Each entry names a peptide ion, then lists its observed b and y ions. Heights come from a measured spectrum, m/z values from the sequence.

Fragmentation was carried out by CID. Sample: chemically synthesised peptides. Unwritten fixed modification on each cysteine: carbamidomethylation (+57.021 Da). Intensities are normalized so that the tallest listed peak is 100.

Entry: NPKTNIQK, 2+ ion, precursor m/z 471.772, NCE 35
<pre>
(828.494 5) = y7
(796.431 17) = b7
(731.441 16) = y6
(668.373 12) = b6
(603.346 51) = y5
(555.289 6) = b5
(502.298 10) = y4
(441.246 10) = b4
(414.751 100) = y7 2+
(398.719 6) = b7 2+
(388.255 4) = y3
(366.224 81) = y6 2+
(340.198 5) = b3
(334.690 3) = b6 2+
(278.148 5) = b5 2+
(275.171 7) = y2
(212.103 4) = b2
(147.113 9) = y1
</pre>

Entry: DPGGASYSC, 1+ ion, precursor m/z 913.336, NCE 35
<pre>
(798.309 34) = y8
(735.294 100) = b8
(701.256 35) = y7
(648.262 88) = b7
(644.234 8) = y6
(587.213 4) = y5
(516.176 11) = y4
(485.199 16) = b6
(429.144 4) = y3
(398.167 11) = b5
(266.081 1) = y2
</pre>

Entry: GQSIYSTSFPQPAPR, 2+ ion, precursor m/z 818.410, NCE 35
<pre>
(1450.733 3) = y13
(1364.648 11) = b13
(1363.700 2) = y12
(1250.616 27) = y11
(1196.558 13) = b11
(1087.553 28) = y10
(1068.500 1) = b10
(1000.521 15) = y9
(971.447 15) = b9
(899.473 25) = y8
(812.441 18) = y7
(789.899 2) = y14 2+
(737.346 4) = b7
(725.870 4) = y13 2+
(682.354 2) = y12 2+
(665.373 100) = y6
(636.299 2) = b6
(625.812 2) = y11 2+
(568.320 5) = y5
(549.267 3) = b5
(440.262 31) = y4
(386.203 2) = b4
(343.209 1) = y3
(273.119 2) = b3
(272.172 8) = y2
</pre>

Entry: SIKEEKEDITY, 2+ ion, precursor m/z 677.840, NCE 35
<pre>
(1173.600 5) = b10
(1154.558 10) = y9
(1072.552 41) = b9
(1026.463 26) = y8
(959.468 10) = b8
(897.420 13) = y7
(844.441 5) = b7
(768.377 9) = y6
(715.398 6) = b6
(640.282 1) = y5
(634.324 4) = y10 2+
(587.304 64) = b5
(577.782 100) = y9 2+
(536.780 8) = b9 2+
(513.735 1) = y8 2+
(511.240 1) = y4
(480.238 4) = b8 2+
(458.261 11) = b4
(422.724 2) = b7 2+
(396.213 1) = y3
(358.203 1) = b6 2+
(329.218 2) = b3
(283.129 24) = y2
(201.123 3) = b2
</pre>

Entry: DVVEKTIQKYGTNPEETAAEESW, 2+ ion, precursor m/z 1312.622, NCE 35
<pre>
(1952.887 9) = y17
(1932.955 10) = b17
(1839.803 10) = y16
(1831.907 24) = b16
(1711.745 28) = y15
(1702.865 17) = b15
(1583.650 27) = y14
(1573.822 3) = b14
(1476.769 100) = b13
(1420.586 25) = y13
(1363.565 20) = y12
(1362.726 29) = b12
(1262.517 25) = y11
(1261.679 17) = b11
(1255.108 39) = y22 2+
(1210.577 32) = b22 2+
(1205.574 51) = y21 2+
(1204.657 53) = b10
(1167.061 41) = b21 2+
(1156.040 14) = y20 2+
(1148.474 91) = y10
(1102.540 29) = b20 2+
(1091.519 28) = y19 2+
(1051.422 4) = y9
(1041.594 36) = b9
(1038.018 15) = b19 2+
(1027.471 2) = y18 2+
(1002.500 11) = b18 2+
(976.947 3) = y17 2+
(966.981 4) = b17 2+
(922.379 7) = y8
(920.405 4) = y16 2+
(916.457 6) = b16 2+
(913.499 29) = b8
(856.376 3) = y15 2+
(851.936 2) = b15 2+
(793.336 9) = y7
(787.415 2) = b14 2+
(785.440 14) = b7
(692.289 5) = y6
(681.867 4) = b12 2+
(672.356 16) = b6
(631.343 2) = b11 2+
(621.251 5) = y5
(571.309 13) = b5
(550.214 2) = y4
(443.214 7) = b4
(421.172 2) = y3
</pre>

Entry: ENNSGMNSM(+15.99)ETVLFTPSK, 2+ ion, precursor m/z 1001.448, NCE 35
<pre>
(1855.784 3) = b17
(1671.699 26) = b15
(1644.761 6) = y15
(1570.651 28) = b14
(1557.729 17) = y14
(1500.707 11) = y13
(1423.583 14) = b13
(1369.667 58) = y12
(1310.499 18) = b12
(1255.624 38) = y11
(1211.430 10) = b11
(1168.592 22) = y10
(1110.383 4) = b10
(1021.556 14) = y9
(981.340 7) = b9
(936.927 15) = y17 2+
(892.514 22) = y8
(879.906 37) = y16 2+
(834.305 5) = b8
(822.884 68) = y15 2+
(791.466 24) = y7
(779.368 5) = y14 2+
(750.857 3) = y13 2+
(747.273 3) = b7
(692.398 100) = y6
(685.337 5) = y12 2+
(633.230 5) = b6
(628.316 3) = y11 2+
(579.314 39) = y5
(511.282 2) = y9 2+
(502.189 1) = b5
(445.168 3) = b4
(432.245 66) = y4
(331.198 42) = y3
</pre>

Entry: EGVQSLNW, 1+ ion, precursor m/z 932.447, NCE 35
<pre>
(803.405 3) = y7
(746.383 13) = y6
(728.357 100) = b7
(647.315 39) = y5
(614.314 89) = b6
(519.256 19) = y4
(501.230 16) = b5
(432.224 6) = y3
(414.198 19) = b4
(319.140 8) = y2
(286.140 4) = b3
</pre>

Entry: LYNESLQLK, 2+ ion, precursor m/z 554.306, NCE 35
<pre>
(994.520 6) = y8
(961.499 4) = b8
(848.415 4) = b7
(831.457 100) = y7
(720.356 3) = b6
(717.414 16) = y6
(607.272 2) = b5
(588.372 23) = y5
(520.240 8) = b4
(501.340 9) = y4
(497.764 8) = y8 2+
(416.232 3) = y7 2+
(391.198 5) = b3
(388.255 6) = y3
(277.155 22) = b2
(260.197 5) = y2
</pre>

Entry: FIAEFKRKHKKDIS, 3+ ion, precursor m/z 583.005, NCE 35
<pre>
(821.483 5) = b13 2+
(800.470 7) = y13 2+
(764.941 9) = b12 2+
(743.928 100) = y12 2+
(736.403 5) = b6
(727.410 3) = y6
(708.410 10) = y11 2+
(707.427 3) = b11 2+
(643.888 7) = y10 2+
(590.351 2) = y5
(570.354 4) = y9 2+
(510.803 5) = b8 2+
(506.307 2) = y8 2+
(462.256 3) = y4
(461.239 2) = b4
(364.208 2) = y6 2+
(261.160 4) = b2
</pre>

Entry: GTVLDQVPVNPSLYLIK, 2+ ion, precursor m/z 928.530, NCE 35
<pre>
(1709.947 1) = b16
(1485.831 3) = y13
(1483.779 1) = b14
(1370.804 3) = y12
(1320.716 1) = b13
(1242.746 9) = y11
(1143.677 100) = y10
(1023.547 4) = b10
(947.556 4) = y8
(909.504 2) = b9
(833.513 8) = y7
(799.961 1) = y14 2+
(713.383 26) = b7
(685.906 2) = y12 2+
(614.314 2) = b6
(536.344 2) = y4
(486.256 1) = b5
</pre>

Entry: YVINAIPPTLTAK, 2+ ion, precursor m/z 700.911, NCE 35
<pre>
(1138.683 3) = y11
(1082.625 1) = b10
(1025.599 10) = y10
(911.556 7) = y9
(840.519 24) = y8
(727.435 100) = y7
(674.387 40) = b6
(630.382 2) = y6
(569.845 5) = y11 2+
(561.303 19) = b5
(533.329 2) = y5
(490.266 2) = b4
(376.223 2) = b3
(263.139 3) = b2
</pre>

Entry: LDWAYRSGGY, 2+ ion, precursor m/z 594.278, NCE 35
<pre>
(1074.464 8) = y9
(1006.474 42) = b9
(959.437 46) = y8
(949.453 11) = b8
(892.431 8) = b7
(805.399 28) = b6
(773.358 62) = y7
(702.321 100) = y6
(649.298 32) = b5
(539.257 86) = y5
(537.736 5) = y9 2+
(503.741 27) = b9 2+
(486.235 39) = b4
(480.222 94) = y8 2+
(475.230 2) = b8 2+
(446.719 4) = b7 2+
(415.198 25) = b3
(387.182 2) = y7 2+
(383.156 15) = y4
(296.124 3) = y3
(239.103 11) = y2
(229.118 14) = b2
(182.081 12) = y1
</pre>